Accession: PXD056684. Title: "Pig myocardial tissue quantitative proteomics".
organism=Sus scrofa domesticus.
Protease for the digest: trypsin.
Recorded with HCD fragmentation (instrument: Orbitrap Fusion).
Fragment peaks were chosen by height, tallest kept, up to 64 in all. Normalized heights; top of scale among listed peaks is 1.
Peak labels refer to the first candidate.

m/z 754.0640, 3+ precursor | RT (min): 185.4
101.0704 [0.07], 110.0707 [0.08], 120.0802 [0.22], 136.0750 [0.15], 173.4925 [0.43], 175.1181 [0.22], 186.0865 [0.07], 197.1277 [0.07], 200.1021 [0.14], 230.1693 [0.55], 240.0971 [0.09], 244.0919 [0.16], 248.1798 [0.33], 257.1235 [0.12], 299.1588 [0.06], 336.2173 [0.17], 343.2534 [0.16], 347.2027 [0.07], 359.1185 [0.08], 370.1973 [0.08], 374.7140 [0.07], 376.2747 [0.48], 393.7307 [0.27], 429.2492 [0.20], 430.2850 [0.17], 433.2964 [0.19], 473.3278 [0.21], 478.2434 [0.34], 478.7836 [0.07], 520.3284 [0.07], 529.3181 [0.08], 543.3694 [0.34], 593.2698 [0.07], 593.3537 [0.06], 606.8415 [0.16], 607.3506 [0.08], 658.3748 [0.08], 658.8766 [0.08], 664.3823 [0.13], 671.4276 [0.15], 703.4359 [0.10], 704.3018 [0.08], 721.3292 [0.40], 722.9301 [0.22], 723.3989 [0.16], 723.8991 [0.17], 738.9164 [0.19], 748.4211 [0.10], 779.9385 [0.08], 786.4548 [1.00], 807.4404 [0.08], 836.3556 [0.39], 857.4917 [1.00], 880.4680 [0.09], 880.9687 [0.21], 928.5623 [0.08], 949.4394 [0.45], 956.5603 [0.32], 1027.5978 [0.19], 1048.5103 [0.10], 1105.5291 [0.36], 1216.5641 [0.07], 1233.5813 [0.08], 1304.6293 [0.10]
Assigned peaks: 175.1181: y1, 347.2027: y3, 478.2434: y4, 593.2698: y5, 721.3292: y6, 836.3556: y7, 949.4394: y8, 1048.5103: y9, 1105.5291: y10, 1233.5813: y11, 1304.6293: y12, 343.2534: b1, 430.2850: b2, 543.3694: b3, 671.4276: b4, 786.4548: b5, 857.4917: b6, 956.5603: b7, 1027.5978: b8, 704.3018: y6-NH3, 1216.5641: y11-NH3, 928.5623: a7, 186.0865: int. QG, 200.1021: int. AQ, 244.0919: int. QD, 257.1235: int. AQG, 359.1185: int. DQD, 101.0704: immonium Q, 230.1693: tag ion
Call: [+229.1629]-LSLQDAVAQGVIDQDMATR - confident
Molecular formula: C92[13C]4H163N26[15N]O33S; Calculated mass: 2259.1732 Da; Bond coverage: 17 of 18; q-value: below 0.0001; Neutral mass: 2259.170 Da